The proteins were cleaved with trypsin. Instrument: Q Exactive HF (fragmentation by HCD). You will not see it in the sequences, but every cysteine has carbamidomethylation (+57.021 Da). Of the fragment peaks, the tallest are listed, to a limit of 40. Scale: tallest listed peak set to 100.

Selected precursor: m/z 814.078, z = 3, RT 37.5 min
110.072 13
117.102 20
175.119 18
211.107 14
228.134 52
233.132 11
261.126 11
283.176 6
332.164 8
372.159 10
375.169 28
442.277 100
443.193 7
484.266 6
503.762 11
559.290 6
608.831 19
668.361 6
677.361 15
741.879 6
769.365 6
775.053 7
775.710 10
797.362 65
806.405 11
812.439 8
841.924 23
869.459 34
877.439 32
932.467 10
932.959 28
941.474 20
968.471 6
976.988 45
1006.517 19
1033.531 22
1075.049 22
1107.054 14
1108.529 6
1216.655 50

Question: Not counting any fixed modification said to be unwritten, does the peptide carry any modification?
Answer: Yes. To be listed: oxidation on M3.

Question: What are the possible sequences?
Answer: VQM[+15.9949]LAQAAEEHPLHGGTGIAHTR
Chance of being right: 99%
Also possible: nothing close

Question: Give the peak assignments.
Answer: 175.119 y1 | 484.266 y4 | 812.439 y8 | 869.459 y9 | 1006.517 y10 | 503.762 y10++ | 1216.655 y12 | 608.831 y12++ | 677.361 y13++ | 741.879 y14++ | 806.405 y15++ | 841.924 y16++ | 877.439 y17++ | 941.474 y18++ | 976.988 y19++ | 1033.531 y20++ | 1107.054 y21++ | 228.134 b2 | 375.169 b3 | 559.290 b5 | 668.361 y13-H2O++ | 932.467 y18-H2O++ | 932.959 y18-NH3++ | 968.471 y19-NH3++ | 1075.049 y21-CH4SO++ | 211.107 b2-NH3 | 233.132 int(M[+15.9949]L-CO) | 261.126 int(M[+15.9949]L) | 332.164 int(M[+15.9949]LA) | 110.072 imm. H